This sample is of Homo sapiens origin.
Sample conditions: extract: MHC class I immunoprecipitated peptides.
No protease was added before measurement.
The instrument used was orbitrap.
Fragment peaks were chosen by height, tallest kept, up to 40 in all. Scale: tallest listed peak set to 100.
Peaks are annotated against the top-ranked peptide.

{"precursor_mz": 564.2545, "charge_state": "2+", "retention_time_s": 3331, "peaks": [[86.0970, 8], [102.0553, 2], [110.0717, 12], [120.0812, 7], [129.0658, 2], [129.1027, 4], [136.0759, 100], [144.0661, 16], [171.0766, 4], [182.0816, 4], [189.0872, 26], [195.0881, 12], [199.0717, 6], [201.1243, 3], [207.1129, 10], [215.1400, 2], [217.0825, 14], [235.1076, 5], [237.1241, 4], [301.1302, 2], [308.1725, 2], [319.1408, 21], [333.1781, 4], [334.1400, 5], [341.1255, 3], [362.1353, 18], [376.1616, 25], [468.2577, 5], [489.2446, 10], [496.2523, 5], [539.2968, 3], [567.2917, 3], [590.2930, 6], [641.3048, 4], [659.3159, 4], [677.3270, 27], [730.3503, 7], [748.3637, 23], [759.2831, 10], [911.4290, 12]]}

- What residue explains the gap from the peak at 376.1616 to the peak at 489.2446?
  Delta = 113.0830; match: leucine or isoleucine (L/I) (residue mass 113.0841).

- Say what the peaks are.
  182.08,y1 +Y
319.14,y2 +H
376.16,y3 +G
489.24,y4 +I
590.29,y5 +T
677.33,y6 +S
748.36,y7 +A
911.43,y8 +Y
217.08,b2 +DT
301.13,y2-18
659.32,y6-18
730.35,y7-18
199.07,b2-18
362.14,b3-18
189.09,a2
195.09,int(GH)
207.11,int(YA-28)
215.14,int(TI)
235.11,int(YA)
308.17,int(IGH)
86.10,imm. L/I
110.07,imm. H
136.08,imm. Y

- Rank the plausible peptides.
  DTYASTIGHY
Estimated probability: 0.99

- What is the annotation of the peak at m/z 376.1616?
  m/z 376.1616 corresponds to y3, i.e. the last 3 residues (GHY), charge 1+.

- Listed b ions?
  b2.

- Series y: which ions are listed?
  y1, y2, y3, y4, y5, y6, y7 and y8.

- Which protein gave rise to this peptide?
  Glutamate dehydrogenase 2, mitochondrial (GLUD2, P49448), residues 238 to 247; it is shared, with other genes numbering 1.